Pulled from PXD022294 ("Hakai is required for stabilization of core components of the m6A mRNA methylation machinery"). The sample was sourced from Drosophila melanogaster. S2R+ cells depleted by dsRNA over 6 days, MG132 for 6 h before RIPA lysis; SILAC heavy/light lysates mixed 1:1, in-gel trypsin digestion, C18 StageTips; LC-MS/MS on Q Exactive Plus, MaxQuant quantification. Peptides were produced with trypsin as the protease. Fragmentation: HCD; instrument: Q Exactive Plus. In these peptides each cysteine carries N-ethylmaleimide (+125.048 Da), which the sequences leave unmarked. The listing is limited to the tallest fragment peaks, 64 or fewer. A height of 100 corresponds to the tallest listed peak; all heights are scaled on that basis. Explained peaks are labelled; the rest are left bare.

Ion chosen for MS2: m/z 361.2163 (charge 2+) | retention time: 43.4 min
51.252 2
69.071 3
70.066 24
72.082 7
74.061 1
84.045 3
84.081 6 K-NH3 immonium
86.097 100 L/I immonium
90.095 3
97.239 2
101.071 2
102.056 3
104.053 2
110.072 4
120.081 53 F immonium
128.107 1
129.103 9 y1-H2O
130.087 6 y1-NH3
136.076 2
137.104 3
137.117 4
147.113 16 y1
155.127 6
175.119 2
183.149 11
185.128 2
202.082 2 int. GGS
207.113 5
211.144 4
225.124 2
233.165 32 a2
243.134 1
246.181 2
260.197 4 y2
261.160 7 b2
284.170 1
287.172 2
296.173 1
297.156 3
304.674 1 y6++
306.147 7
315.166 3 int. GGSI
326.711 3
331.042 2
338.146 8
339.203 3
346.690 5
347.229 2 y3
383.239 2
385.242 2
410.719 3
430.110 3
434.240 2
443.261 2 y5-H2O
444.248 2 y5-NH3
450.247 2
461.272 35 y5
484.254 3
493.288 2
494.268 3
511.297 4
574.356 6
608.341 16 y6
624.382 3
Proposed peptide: IFGGSIK, probable, 95%
Chemical formula: C34H56N8O9
Calculated monoisotopic mass: 720.4170 Da
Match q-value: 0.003
Taxon: Drosophila melanogaster